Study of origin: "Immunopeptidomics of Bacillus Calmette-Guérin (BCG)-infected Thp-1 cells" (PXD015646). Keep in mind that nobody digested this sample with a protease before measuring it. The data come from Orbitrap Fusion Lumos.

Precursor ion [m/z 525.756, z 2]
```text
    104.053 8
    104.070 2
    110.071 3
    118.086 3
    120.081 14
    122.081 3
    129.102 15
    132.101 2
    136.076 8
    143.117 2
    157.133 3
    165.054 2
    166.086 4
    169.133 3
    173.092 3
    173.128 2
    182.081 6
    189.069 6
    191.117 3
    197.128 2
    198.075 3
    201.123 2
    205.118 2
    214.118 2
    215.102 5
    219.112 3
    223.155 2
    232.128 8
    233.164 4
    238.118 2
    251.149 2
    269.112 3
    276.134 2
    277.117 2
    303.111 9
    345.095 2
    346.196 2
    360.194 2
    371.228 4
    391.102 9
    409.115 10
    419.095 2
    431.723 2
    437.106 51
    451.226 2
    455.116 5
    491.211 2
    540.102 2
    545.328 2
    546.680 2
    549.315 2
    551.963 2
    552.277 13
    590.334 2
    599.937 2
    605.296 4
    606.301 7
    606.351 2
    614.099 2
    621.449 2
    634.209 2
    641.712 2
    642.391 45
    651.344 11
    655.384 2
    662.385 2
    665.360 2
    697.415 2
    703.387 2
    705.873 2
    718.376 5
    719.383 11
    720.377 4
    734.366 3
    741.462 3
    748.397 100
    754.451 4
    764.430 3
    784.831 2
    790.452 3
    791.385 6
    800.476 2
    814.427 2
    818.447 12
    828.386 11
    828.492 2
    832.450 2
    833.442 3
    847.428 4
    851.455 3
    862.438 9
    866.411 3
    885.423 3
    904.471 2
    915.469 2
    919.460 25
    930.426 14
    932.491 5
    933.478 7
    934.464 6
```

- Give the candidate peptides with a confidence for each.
  MGNPVTREF
How sure: 99%

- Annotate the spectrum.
  166.086 = y1; 451.226 = y3; 552.277 = y4; 651.344 = y5; 748.397 = y6; 862.438 = y7; 431.723 = y7^2; 919.460 = y8; 189.069 = b2; 303.111 = b3; 885.423 = b8; 277.117 = y2-18; 104.053 = immonium M; 120.081 = immonium F

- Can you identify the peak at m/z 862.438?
  m/z 862.438 is due to y7, that is, the last 7 residues (NPVTREF), charge 1+.

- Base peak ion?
  m/z 748.397 = y6; the last 6 residues (PVTREF), charge 1+.

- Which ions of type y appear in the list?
  y1, y3, y4, y5, y6, y7 and y8.

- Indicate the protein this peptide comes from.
  SCY1-like protein 2 (SCYL2, Q6P3W7, Homo sapiens), residues 24 to 32.